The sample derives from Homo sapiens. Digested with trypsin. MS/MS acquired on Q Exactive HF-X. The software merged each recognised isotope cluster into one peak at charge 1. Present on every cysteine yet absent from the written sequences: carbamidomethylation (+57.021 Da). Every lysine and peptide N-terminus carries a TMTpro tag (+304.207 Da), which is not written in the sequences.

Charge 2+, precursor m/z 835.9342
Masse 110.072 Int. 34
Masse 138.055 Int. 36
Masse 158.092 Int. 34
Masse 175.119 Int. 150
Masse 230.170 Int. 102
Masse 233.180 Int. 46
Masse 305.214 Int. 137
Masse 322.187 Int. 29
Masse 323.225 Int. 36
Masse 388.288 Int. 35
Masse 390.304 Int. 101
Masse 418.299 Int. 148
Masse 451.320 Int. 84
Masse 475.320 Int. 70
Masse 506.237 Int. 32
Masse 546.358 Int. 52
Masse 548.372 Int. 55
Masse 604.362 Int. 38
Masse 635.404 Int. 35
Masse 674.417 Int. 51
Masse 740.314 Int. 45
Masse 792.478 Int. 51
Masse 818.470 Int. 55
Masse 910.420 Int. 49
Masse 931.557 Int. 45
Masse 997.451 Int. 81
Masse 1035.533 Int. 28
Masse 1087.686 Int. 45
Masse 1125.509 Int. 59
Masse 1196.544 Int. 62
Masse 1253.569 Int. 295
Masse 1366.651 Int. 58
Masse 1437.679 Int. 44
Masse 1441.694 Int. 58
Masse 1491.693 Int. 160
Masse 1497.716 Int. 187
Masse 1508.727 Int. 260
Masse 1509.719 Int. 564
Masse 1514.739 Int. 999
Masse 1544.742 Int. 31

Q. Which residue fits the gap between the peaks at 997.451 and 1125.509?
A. The gap equals 128.058 and corresponds to glutamine (Q), which has a residue mass of 128.059.

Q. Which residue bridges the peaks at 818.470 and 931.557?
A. The interval measures 113.087 and matches leucine or isoleucine (L/I), residue mass 113.084.

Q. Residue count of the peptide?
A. 13 residues long.

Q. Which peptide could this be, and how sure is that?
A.
1. IGAQSGLGCNSFR, 99%

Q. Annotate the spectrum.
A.
ion	m/z
y(1)-NH3	158.092
y(1)	175.119
tag ion	305.214
y(2)	322.187
a(1)	390.304
b(1)	418.299
b(2)	475.320
y(4)-NH3	506.237
b(3)	546.358
b(4)	674.417
y(6)	740.314
b(6)	818.470
y(8)	910.420
b(7)	931.557
y(9)	997.451
y(10)	1125.509
y(11)	1196.544
y(12)	1253.569

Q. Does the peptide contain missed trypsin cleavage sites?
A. No missed cleavages.

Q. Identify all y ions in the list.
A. y1, y2, y6, y8, y9, y10, y11 and y12.